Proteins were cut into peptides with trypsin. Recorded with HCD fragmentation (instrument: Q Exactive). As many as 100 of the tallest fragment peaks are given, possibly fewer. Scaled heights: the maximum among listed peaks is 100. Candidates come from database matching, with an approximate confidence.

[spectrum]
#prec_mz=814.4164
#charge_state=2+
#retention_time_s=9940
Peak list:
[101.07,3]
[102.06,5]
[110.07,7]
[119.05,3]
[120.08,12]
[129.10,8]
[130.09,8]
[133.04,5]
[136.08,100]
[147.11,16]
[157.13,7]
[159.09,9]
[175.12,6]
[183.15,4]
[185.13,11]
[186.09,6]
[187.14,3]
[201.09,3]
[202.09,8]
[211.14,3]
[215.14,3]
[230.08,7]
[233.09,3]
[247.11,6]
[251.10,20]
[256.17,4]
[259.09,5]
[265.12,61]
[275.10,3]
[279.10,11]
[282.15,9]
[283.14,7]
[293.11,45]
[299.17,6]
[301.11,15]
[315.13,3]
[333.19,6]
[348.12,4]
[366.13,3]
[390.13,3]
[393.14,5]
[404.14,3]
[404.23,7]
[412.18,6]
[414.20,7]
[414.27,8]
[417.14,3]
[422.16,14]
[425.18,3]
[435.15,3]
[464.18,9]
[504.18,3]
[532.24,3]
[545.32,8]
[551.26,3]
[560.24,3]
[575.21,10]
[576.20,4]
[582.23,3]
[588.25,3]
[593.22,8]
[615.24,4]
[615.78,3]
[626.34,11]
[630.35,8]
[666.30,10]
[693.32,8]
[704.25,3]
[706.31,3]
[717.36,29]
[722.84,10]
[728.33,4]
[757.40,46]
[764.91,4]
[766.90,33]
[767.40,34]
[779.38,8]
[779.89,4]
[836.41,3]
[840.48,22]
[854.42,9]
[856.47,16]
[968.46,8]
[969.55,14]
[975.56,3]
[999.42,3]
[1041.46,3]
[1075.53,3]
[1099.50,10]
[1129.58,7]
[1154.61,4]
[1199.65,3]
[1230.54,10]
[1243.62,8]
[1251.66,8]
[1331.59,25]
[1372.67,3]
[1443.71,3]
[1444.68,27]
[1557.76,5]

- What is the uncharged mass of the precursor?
  Multiplying (m/z − 1.00728) by 2 gives a neutral mass of 1626.818 Da.

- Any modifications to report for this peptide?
  The answer is yes: carbamidomethylation on C6.

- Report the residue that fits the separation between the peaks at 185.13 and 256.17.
  gap=71.04; residue=alanine (A); residue mass=71.04

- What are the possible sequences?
  ALAENC[Carbamidomethyl]LVPDLWAR, 99%

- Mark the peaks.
  102.06 (Imm-E); 133.04 (Imm-C(cam)); 157.13 (a(2)); 159.09 (Imm-W); 175.12 (y(1)); 185.13 (b(2)); 256.17 (b(3)); 545.32 (y(4)); 757.40 (y(6)); 856.47 (y(7)); 969.55 (y(8)); 1129.58 (y(9)); 1243.62 (y(10)); 1372.67 (y(11)); 1443.71 (y(12))
Probably co-isolated: YEEYDNAIITMMNHPTDAWK, charge 3, m/z 814.69; its peaks: 147.11 (y(1)); 293.11 (b(2)); 333.19 (y(2)); 404.23 (y(3)); 422.16 (b(3)); 717.36 (y(6)); 854.42 (y(7)); 968.46 (y(8)); 1099.50 (y(9)); 1230.54 (y(10)); 1331.59 (y(11)); 1444.68 (y(12)); 1557.76 (y(13))